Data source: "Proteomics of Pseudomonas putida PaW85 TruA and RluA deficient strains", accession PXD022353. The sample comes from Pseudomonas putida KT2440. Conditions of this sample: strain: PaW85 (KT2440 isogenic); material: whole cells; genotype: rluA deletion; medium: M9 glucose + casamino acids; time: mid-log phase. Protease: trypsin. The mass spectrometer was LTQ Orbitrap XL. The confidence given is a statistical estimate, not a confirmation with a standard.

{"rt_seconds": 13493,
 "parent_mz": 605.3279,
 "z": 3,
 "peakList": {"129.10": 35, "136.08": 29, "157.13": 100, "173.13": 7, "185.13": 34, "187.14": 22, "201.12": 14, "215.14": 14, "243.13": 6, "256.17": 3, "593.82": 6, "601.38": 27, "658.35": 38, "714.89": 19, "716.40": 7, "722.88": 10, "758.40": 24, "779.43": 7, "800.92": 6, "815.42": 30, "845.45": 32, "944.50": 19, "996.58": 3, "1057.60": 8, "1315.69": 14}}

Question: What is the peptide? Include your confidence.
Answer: ALNSIEELVEDIRQGK - 0.99

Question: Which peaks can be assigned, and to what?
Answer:
* 129.10 = y1-H2O
* 157.13 = a2
* 173.13 = internal SI-CO
* 185.13 = b2
* 201.12 = internal SI
* 215.14 = internal IE-CO
* 243.13 = internal IE
* 593.82 = y10²⁺
* 601.38 = y5
* 658.35 = y11²⁺
* 714.89 = y12²⁺
* 716.40 = y6
* 758.40 = y13²⁺
* 815.42 = y14²⁺
* 845.45 = y7
* 944.50 = y8
* 1057.60 = y9
* 1315.69 = y11